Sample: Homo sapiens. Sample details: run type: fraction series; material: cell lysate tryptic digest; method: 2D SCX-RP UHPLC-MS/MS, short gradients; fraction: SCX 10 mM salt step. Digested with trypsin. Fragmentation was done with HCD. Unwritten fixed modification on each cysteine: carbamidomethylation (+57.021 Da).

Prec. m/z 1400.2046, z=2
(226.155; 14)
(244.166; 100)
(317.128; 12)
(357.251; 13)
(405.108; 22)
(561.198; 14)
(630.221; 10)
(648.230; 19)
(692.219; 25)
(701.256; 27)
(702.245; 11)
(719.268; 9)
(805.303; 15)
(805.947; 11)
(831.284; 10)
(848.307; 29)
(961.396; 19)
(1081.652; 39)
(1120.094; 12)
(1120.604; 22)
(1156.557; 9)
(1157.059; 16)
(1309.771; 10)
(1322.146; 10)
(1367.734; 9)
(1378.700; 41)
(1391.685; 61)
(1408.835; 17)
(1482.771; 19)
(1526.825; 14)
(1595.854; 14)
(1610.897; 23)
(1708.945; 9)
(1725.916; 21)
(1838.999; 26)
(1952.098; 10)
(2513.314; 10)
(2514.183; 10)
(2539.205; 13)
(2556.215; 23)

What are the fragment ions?
244.166 y2, 357.251 y3, 1081.652 y9, 1309.771 y11, 1408.835 y12, 1610.897 y14, 805.947 y14++, 1725.916 y15, 1838.999 y16, 1952.098 y17, 1120.094 y20++, 1322.146 y23++, 317.128 b2, 561.198 b4, 648.230 b5, 719.268 b6, 848.307 b7, 961.396 b8, 1156.557 b20++, 2556.215 b22, 226.155 y2-H2O, 630.221 b5-H2O, 701.256 b6-H2O, 2539.205 b22-NH3, 1391.685 p-NH3++, 405.108 internal CED, 1120.604 y20++ iso1, 1157.059 b20++ iso1

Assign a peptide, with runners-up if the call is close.
(carb)-ICEDSAEILDSDVLDRPLNIMIPK, 99%

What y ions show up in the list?
y2, y3, y9, y11, y12, y14, y15, y16, y17, y20 and y23.

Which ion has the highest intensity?
The peak at m/z 244.166 belongs to y2, i.e. the last 2 residues (PK), charge 1+.

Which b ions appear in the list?
b2, b4, b5, b6, b7, b8, b20 and b22.